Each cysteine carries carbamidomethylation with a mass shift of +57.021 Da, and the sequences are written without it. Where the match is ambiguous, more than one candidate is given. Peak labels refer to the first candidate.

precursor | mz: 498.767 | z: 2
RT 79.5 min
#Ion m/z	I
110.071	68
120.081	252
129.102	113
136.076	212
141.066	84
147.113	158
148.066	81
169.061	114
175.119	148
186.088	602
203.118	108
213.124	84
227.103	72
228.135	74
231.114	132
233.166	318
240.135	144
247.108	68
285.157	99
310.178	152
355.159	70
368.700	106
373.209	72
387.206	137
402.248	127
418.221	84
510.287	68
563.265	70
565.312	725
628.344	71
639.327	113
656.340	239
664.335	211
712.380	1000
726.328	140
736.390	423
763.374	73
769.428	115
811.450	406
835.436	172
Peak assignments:
175.119	y1
402.248	y3
565.312	y4
712.380	y5
811.450	y6
186.088	b2
285.157	b3
169.061	b2-NH3
228.135	internal-NI
120.081	Imm-F
136.076	Imm-Y
Suggested sequence: ANVFYNIR
Confidence: 0.99
Other candidates: none close
PTMs: none; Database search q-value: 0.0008; Observed mass: 995.519 Da; Order not fixed by the main ion series: A1-N2, N6-I7
Likely interfering peptide: RELQELVQYPVEHPEK (4+, m/z 499.26): y1 147.113, y3 373.209, b5 656.340, b6 769.428, y7 835.436

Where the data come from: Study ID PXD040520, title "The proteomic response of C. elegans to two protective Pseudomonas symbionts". organism=Caenorhabditis elegans. The proteins had been digested by trypsin. Acquired on Orbitrap Fusion Lumos with HCD.